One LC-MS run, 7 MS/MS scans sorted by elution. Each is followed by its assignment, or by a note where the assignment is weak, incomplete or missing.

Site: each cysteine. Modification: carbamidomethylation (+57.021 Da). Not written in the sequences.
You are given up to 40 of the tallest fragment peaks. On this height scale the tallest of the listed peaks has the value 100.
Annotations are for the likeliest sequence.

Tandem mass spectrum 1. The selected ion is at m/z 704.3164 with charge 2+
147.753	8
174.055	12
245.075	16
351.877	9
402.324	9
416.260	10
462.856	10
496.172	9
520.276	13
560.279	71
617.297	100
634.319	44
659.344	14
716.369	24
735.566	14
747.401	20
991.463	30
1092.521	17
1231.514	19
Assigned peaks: 520.276 (y6+), 634.319 (y7+), 747.401 (y8+), 991.463 (y10+), 1092.521 (y11+), 245.075 (b2+), 617.297 (y7-NH3+)
Candidates, best first: {"EDATDELNAASSGK": 0.90}

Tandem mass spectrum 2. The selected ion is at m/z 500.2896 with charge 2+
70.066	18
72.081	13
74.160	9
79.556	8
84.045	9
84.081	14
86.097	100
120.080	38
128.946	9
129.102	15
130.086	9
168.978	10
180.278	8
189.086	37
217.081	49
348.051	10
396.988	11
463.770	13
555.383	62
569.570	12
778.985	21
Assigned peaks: 555.383 (y5+), 217.081 (b2+), 129.102 (y1-H2O+), 130.086 (y1-NH3+), 189.086 (a2+), 70.066 (imm P), 72.081 (imm V), 84.045 (imm E-H2O), 84.081 (imm K-NH3), 86.097 (imm L/I)
Candidates, best first: {"SEIDPLVVK": 0.90}

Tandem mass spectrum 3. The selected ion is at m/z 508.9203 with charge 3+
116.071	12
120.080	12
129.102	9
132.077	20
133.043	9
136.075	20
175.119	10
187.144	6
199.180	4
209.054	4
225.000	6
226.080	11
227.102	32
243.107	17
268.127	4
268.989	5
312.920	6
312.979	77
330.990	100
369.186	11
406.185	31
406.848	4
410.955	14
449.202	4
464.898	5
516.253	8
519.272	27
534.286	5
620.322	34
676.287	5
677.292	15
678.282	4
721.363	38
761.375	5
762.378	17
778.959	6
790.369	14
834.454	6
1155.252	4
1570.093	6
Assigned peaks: 175.119 (y1+), 406.185 (y3+), 519.272 (y4+), 620.322 (y5+), 721.363 (y6+), 834.454 (y7+), 243.107 (b2+), 226.080 (b2-NH3+), 449.202 (internal PSTY), 133.043 (imm C(cam)), 136.075 (imm Y)
Candidates, best first: {"NQPSTYLTTIACR": 0.99}

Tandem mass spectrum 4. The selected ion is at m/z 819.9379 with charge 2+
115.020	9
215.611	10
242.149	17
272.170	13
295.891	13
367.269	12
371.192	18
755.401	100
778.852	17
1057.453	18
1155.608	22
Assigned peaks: 272.170 (y2+), 755.401 (y7+), 1155.608 (y11+), 242.149 (b2+), 371.192 (b3+)
Candidates, best first: {"IQELSEAIPTGEVPR": 0.90}

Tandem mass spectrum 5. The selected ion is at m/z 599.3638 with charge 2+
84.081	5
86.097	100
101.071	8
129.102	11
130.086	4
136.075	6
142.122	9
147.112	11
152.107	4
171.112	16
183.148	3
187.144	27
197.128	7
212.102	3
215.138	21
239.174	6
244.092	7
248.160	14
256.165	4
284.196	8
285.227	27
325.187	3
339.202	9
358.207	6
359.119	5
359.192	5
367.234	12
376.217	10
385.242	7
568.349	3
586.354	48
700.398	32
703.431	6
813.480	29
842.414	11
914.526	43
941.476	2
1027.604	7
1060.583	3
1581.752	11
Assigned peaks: 147.112 (y1+), 248.160 (y2+), 376.217 (y3+), 586.354 (y5+), 700.398 (y6+), 813.480 (y7+), 914.526 (y8+), 1027.604 (y9+), 171.112 (b2+), 284.196 (b3+), 385.242 (b4+), 129.102 (y1-H2O+), 130.086 (y1-NH3+), 358.207 (y3-H2O+), 359.192 (y3-NH3+), 568.349 (y5-H2O+), 367.234 (b4-H2O+), 187.144 (internal LT-CO), 197.128 (internal LT-H2O), 212.102 (internal NP), 215.138 (internal LT), 325.187 (internal LNP), 339.202 (internal PIQ), 84.081 (imm K-NH3), 86.097 (imm L/I), 101.071 (imm Q)
Candidates, best first: {"GLLTLNPIQTK": 0.99}

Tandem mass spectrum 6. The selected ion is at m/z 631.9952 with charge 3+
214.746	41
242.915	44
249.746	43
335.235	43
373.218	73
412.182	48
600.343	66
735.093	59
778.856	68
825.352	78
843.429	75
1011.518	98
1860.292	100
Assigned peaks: 373.218 (y3+), 600.343 (y5+), 843.429 (y7+), 1011.518 (y9+), 412.182 (internal PADQ)
Candidates, best first: {"EPGFLEPLPADQVQPTR": 0.90}

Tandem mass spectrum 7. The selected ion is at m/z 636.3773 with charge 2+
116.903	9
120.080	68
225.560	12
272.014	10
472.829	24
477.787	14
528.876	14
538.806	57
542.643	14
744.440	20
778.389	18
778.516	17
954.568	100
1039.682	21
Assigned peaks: 744.440 (y6+), 954.568 (y8+), 477.787 (y8++), 120.080 (imm F)
Candidates, best first: {"GIFPLQNITLR": 0.60}

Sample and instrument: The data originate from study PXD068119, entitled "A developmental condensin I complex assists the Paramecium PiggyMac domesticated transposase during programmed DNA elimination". organism=Paramecium tetraurelia. The study asks how the Paramecium PiggyMac (Pgm) domesticated transposase and its PgmL partners are targeted during programmed DNA elimination. Proximity labelling proteomes of Pgm and PgmL4a revealed condensin I subunits, and immunoprecipitations of a developmental condensin tested its physical links to the cleavage machinery. The digestion used trypsin. Instrument used: timsTOF Pro 2.